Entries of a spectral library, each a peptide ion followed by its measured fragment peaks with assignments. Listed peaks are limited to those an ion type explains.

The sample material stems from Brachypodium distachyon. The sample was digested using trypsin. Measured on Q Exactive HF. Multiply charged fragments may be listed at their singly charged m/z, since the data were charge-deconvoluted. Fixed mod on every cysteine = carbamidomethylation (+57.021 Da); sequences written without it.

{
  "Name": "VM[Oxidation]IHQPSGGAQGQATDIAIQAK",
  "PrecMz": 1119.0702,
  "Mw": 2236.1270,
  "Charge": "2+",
  "peaks": {"1891.945": [747, "b19"], "1778.870": [502, "b18"], "1723.883": [1101, "y18-NH3"], "1612.833": [7000, "y17"], "1594.734": [477, "b16"], "1428.759": [723, "y15"], "1115.593": [696, "y11"], "996.015": [412, "y20++"], "859.490": [824, "y8"], "797.864": [509, "b16++"], "704.351": [1900, "b6-H2O"], "645.308": [729, "b13-H2O++"], "643.416": [2211, "y6"], "625.314": [10000, "b5"], "597.318": [1384, "a5"], "561.315": [4312, "b5-CH4SO"], "530.331": [1814, "y5"], "497.254": [3027, "b4"], "469.261": [1476, "a4"], "459.295": [2406, "y4"], "433.254": [994, "b4-CH4SO"], "379.209": [549, "int(IHQ)"], "346.209": [3324, "y3"], "329.184": [1300, "y3-NH3"], "328.199": [1362, "y3-H2O"], "313.189": [835, "int(AIQ)"], "266.125": [2006, "int(HQ)"], "251.151": [492, "int(IH)"], "247.112": [1336, "b2"], "218.150": [971, "y2"], "110.072": [658, "imm. H"]}
}
Posterior probability: 0.99